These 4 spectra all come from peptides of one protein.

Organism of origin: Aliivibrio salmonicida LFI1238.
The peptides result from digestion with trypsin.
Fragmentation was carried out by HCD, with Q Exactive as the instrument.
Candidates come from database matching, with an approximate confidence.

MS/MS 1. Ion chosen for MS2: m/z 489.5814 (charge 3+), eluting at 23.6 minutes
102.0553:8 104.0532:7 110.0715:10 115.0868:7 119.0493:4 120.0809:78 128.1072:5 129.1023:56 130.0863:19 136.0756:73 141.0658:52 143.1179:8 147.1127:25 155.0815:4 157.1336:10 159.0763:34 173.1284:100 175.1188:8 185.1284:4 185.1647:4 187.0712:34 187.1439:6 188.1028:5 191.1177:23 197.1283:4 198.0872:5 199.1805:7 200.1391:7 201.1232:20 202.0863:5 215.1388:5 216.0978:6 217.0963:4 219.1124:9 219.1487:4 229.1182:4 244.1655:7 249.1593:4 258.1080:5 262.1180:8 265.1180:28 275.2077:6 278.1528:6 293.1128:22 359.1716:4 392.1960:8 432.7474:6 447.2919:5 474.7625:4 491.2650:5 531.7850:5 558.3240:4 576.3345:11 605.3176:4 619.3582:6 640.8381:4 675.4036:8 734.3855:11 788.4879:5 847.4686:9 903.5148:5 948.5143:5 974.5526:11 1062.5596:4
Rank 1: ADAFNTIDKVNMK
Reliability: firm, 99%
Peaks accounted for: 147.1127 y1, 278.1528 y2, 392.1960 y3, 491.2650 y4, 619.3582 y5, 734.3855 y6, 847.4686 y7, 948.5143 y8, 474.7625 y8 2+, 1062.5596 y9, 531.7850 y9 2+, 605.3176 y10 2+, 640.8381 y11 2+, 187.0712 b2, 258.1080 b3, 129.1023 y1-H2O, 130.0863 y1-NH3, 159.0763 a2, 104.0532 immonium M, 120.0809 immonium F
Likely co-fragmented peptide: SLYEADLVETAKK (3+), giving 201.1232 b2, 275.2077 y2, 447.2919 y4, 576.3345 y5, 675.4036 y6, 788.4879 y7, 903.5148 y8, 974.5526 y9

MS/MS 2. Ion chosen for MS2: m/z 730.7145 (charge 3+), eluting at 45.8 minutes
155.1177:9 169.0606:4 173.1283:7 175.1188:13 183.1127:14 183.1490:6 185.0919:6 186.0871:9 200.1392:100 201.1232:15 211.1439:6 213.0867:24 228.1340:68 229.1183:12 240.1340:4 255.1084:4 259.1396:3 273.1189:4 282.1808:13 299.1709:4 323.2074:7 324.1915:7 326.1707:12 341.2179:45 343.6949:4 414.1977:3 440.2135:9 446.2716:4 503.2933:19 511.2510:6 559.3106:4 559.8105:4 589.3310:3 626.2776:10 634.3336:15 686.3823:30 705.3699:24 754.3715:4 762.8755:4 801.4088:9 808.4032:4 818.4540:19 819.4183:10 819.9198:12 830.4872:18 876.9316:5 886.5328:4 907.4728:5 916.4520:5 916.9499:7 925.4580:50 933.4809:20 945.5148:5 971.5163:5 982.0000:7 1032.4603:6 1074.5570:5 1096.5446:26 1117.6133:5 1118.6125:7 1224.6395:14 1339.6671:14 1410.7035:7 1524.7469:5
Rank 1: NLIPDLNADKYDIAMGGITR
Reliability: firm, 99%
Peaks accounted for: 175.1188 y1, 446.2716 y4, 503.2933 y5, 634.3336 y6, 705.3699 y7, 818.4540 y8, 933.4809 y9, 1096.5446 y10, 1224.6395 y11, 1339.6671 y12, 1410.7035 y13, 1524.7469 y14, 762.8755 y14 2+, 819.4183 y15 2+, 876.9316 y16 2+, 925.4580 y17 2+, 982.0000 y18 2+, 228.1340 b2, 341.2179 b3, 259.1396 y2-NH3, 916.4520 y9-NH3, 916.9499 y17-NH3 2+, 323.2074 b3-H2O, 324.1915 b3-NH3, 200.1392 a2, 183.1490 internal IP-CO, 185.0919 internal PD-CO, 186.0871 internal NA, 211.1439 internal IP, 213.0867 internal PD, 229.1183 internal DL, 299.1709 internal LNA, 326.1707 internal IPD, 414.1977 internal DLNA, 440.2135 internal PDLN, 511.2510 internal PDLNA, 626.2776 internal PDLNAD, 819.9198 y15 2+ 13C
Likely co-fragmented peptide: LSGEALQGEEGFGIDPATLER (3+), giving 201.1232 b2, 589.3310 y5, 686.3823 y6, 801.4088 y7, 971.5163 y9

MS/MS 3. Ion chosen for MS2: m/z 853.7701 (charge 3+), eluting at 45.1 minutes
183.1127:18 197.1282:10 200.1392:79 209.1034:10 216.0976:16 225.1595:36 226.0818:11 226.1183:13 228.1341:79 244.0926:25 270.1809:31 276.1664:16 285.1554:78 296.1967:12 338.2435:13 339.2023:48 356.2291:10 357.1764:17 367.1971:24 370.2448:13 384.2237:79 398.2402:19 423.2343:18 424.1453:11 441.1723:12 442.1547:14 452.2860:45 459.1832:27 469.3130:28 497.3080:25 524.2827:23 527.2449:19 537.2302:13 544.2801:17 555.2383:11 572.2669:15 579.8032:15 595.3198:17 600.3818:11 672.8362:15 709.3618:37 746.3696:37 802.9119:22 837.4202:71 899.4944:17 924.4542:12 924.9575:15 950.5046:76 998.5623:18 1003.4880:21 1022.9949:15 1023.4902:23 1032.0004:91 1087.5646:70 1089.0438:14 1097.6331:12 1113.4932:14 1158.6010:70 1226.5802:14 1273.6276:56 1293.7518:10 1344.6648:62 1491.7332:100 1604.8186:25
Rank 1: VGINIGGTNEIFADAHLQNATFTR
Reliability: firm, 99%
Peaks accounted for: 276.1664 y2, 423.2343 y3, 524.2827 y4, 595.3198 y5, 709.3618 y6, 837.4202 y7, 950.5046 y8, 1087.5646 y9, 544.2801 y9 2+, 1158.6010 y10, 579.8032 y10 2+, 1273.6276 y11, 1344.6648 y12, 672.8362 y12 2+, 1491.7332 y13, 746.3696 y13 2+, 1604.8186 y14, 802.9119 y14 2+, 924.4542 y16 2+, 1003.4880 y18 2+, 1032.0004 y19 2+, 270.1809 b3, 384.2237 b4, 497.3080 b5, 1022.9949 y19-H2O 2+, 1023.4902 y19-NH3 2+, 367.1971 b4-NH3, 356.2291 a4, 469.3130 a5, 200.1392 internal IN-CO, 209.1034 internal AH, 216.0976 internal TN, 226.0818 internal NE-H2O, 228.1341 internal IN, 244.0926 internal NE, 285.1554 internal GIN, 357.1764 internal NEI, 398.2402 internal GINI, 924.9575 y16 2+ 13C

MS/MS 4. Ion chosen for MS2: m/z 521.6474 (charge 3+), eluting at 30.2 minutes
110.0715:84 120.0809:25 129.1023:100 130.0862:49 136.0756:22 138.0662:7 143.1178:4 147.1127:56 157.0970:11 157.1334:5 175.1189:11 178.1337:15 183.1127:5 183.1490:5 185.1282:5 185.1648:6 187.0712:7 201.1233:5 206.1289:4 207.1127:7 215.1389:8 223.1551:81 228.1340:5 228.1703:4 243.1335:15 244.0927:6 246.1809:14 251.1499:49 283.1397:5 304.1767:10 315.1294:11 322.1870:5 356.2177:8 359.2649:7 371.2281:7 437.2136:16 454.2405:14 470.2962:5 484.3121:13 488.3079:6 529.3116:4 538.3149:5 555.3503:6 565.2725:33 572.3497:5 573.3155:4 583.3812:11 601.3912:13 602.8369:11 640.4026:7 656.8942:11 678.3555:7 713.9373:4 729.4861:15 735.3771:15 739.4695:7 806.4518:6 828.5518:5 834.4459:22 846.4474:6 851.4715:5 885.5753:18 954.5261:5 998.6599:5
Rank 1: HIADQLGVKLELVK
Reliability: firm, 99%
Peaks accounted for: 147.1127 y1, 246.1809 y2, 359.2649 y3, 488.3079 y4, 601.3912 y5, 729.4861 y6, 828.5518 y7, 885.5753 y8, 998.6599 y9, 656.8942 y12 2+, 251.1499 b2, 322.1870 b3, 437.2136 b4, 565.2725 b5, 283.1397 b5 2+, 678.3555 b6, 735.3771 b7, 834.4459 b8, 538.3149 b10 2+, 602.8369 b11 2+, 129.1023 y1-H2O, 130.0862 y1-NH3, 228.1703 y2-H2O, 470.2962 y4-H2O, 583.3812 y5-H2O, 555.3503 y10-NH3 2+, 304.1767 b3-H2O, 529.3116 b10-H2O 2+, 223.1551 a2, 806.4518 a8, 157.0970 internal GV, 157.1334 internal IA-CO, 185.1282 internal IA, 187.0712 internal AD, 215.1389 internal LE-CO, 243.1335 internal LE, 244.0927 internal DQ, 315.1294 internal ADQ, 356.2177 internal LEL, 371.2281 internal KLE, 484.3121 internal KLEL, 110.0715 immonium H

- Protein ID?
  Extracellular solute-binding protein (VSAL_I1534, B6ELB6).

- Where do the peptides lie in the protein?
  HIADQLGVKLELVK (61-74), NLIPDLNADKYDIAMGGITR (79-98), ADAFNTIDKVNMK (126-138), VGINIGGTNEIFADAHLQNATFTR (142-165).

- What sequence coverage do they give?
  Sequence coverage: 71/253 residues, 28%.